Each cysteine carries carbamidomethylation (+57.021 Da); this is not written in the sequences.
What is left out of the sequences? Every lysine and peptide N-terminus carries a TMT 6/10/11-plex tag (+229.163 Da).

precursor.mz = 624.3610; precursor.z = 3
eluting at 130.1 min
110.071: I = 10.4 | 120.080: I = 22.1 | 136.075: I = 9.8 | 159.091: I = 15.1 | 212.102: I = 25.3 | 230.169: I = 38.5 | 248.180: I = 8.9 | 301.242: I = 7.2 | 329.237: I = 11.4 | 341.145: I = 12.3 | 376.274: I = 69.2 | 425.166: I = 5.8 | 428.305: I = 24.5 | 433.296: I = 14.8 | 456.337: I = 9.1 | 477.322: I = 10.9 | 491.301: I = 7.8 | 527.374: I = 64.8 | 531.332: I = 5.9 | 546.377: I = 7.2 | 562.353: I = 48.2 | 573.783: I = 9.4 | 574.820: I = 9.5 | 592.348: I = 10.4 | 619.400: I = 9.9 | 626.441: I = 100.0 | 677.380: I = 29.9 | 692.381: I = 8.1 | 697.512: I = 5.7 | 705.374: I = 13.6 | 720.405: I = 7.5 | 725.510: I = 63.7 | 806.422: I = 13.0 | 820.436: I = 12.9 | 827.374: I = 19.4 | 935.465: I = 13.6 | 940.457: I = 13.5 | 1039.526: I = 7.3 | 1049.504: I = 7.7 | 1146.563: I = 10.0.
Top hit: VVVVVPNEEDWK
ID confidence: very strong
Runners-up: none close
PTMs: only the fixed ones
Chemical formula: C81[13C]8H141N17[15N]2O24
Calculated mass: 1870.0606 Da
Mass error: +0.3 ppm
Bonds covered: 11 of 11
From protein: Uncharacterized protein (HNRNPUL2, A0ABI7YLJ9)
Residues: 560-571
Taxon: Felis catus
Measured neutral mass: 1870.061 Da
Marked peaks:
110.071: I = 10.4 [unassigned] | 120.080: I = 22.1 [unassigned] | 136.075: I = 9.8 [unassigned] | 159.091: I = 15.1 [imm W] | 212.102: I = 25.3 [int PN] | 230.169: I = 38.5 [cleaved tag] | 248.180: I = 8.9 [unassigned] | 301.242: I = 7.2 [a1] | 329.237: I = 11.4 [b1] | 341.145: I = 12.3 [int PNE] | 376.274: I = 69.2 [y1] | 425.166: I = 5.8 [unassigned] | 428.305: I = 24.5 [b2] | 433.296: I = 14.8 [unassigned] | 456.337: I = 9.1 [unassigned] | 477.322: I = 10.9 [unassigned] | 491.301: I = 7.8 [unassigned] | 527.374: I = 64.8 [b3] | 531.332: I = 5.9 [unassigned] | 546.377: I = 7.2 [unassigned] | 562.353: I = 48.2 [y2] | 573.783: I = 9.4 [y7^2] | 574.820: I = 9.5 [unassigned] | 592.348: I = 10.4 [unassigned] | 619.400: I = 9.9 [unassigned] | 626.441: I = 100.0 [b4] | 677.380: I = 29.9 [y3] | 692.381: I = 8.1 [unassigned] | 697.512: I = 5.7 [a5] | 705.374: I = 13.6 [unassigned] | 720.405: I = 7.5 [unassigned] | 725.510: I = 63.7 [b5] | 806.422: I = 13.0 [y4] | 820.436: I = 12.9 [unassigned] | 827.374: I = 19.4 [unassigned] | 935.465: I = 13.6 [y5] | 940.457: I = 13.5 [unassigned] | 1039.526: I = 7.3 [unassigned] | 1049.504: I = 7.7 [y6] | 1146.563: I = 10.0 [y7].

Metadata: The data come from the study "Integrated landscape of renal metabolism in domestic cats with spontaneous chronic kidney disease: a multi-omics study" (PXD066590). The sample was taken from Felis catus. The protein sample was treated with trypsin for digestion. The mass spectrometer used for acquisition was Orbitrap Fusion Lumos.